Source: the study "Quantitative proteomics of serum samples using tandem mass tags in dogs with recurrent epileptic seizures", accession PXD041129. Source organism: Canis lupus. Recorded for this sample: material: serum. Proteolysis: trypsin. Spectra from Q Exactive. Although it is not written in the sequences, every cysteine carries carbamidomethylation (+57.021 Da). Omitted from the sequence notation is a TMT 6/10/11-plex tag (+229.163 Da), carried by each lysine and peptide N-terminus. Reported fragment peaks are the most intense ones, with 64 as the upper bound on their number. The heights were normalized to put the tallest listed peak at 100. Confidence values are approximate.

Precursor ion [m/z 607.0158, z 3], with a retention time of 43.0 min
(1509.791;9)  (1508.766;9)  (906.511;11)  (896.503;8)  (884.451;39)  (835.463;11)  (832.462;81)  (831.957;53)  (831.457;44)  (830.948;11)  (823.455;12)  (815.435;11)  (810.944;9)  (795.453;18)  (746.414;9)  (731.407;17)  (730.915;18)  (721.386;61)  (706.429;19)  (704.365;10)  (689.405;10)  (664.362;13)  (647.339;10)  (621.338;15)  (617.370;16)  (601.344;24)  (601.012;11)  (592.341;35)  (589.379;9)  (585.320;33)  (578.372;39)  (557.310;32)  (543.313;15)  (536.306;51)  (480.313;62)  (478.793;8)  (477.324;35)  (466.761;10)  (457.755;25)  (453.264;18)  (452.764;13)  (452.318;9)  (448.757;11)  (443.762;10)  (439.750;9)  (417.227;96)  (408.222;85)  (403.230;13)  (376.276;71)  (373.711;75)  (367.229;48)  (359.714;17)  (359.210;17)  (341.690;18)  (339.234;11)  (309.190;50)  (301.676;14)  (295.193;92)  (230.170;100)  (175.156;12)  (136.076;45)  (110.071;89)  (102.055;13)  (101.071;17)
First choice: ESRPLTAEQTTK
Estimated confidence: 99%
Close rivals: none in contention
Chemical formula: C72[13C]8H137N19[15N]2O26
Calculated mass: 1818.0253 Da
Mass error: +0.2 ppm
Cleavages seen: 7 of 11
Neutral mass: 1818.026 Da
Order not fixed by the main ion series: S2-R3, P4-T6, A7-E8
Assigned peaks: 101.07 = Imm-Q | 102.06 = Imm-E | 230.17 = intact tag | 301.68 = b_3++ | 341.69 = b_4-NH3++ | 359.21 = b_1 | 376.28 = y_1 | 448.76 = b_6-NH3++ | 477.32 = y_2 | 557.31 = b_8++ | 578.37 = y_3 | 585.32 = b_3-NH3 | 601.01 = p-H2O+++ | 601.34 = p-NH3+++ | 621.34 = b_9++ | 689.41 = y_4-NH3 | 706.43 = y_4 | 730.92 = y_11++ | 795.45 = b_5-NH3 | 896.50 = b_6-NH3 | 906.51 = y_6
Further peaks fit a co-eluting peptide: HLHESVYGQCK, charge 3, m/z 605.99; its peaks: 480.31 = b_2 | 536.31 = y_2 | 617.37 = b_3 | 664.36 = y_3 | 721.39 = y_4 | 746.41 = b_4 | 884.45 = y_5